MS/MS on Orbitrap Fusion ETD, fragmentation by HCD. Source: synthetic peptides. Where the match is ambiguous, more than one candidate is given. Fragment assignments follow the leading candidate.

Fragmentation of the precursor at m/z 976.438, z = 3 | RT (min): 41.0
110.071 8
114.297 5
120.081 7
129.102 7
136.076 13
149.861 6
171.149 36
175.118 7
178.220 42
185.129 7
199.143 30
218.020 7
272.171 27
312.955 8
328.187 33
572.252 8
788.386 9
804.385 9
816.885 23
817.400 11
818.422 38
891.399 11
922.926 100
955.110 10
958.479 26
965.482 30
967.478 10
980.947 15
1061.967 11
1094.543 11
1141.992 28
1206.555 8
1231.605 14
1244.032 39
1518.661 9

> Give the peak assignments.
{"y(1)": 175.118, "y(2)": 272.171, "y(7)": 818.422, "y(8)": 965.482, "y(9)": 1094.543, "y(10)": 1231.605, "y(13)++": 788.386, "y(14)++": 816.885, "y(16)++": 922.926, "y(18)++": 1061.967, "y(19)++": 1141.992, "y(21)++": 1244.032, "b(2)": 199.143, "b(3)": 328.187, "a(2)": 171.149, "immonium H": 110.071, "immonium F": 120.081, "immonium Y": 136.076, "y(14)++ isotope": 817.400}

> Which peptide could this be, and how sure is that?
VVELGFC(+57.02)YDPDGGTWHEFPSPHQPR, probability 90%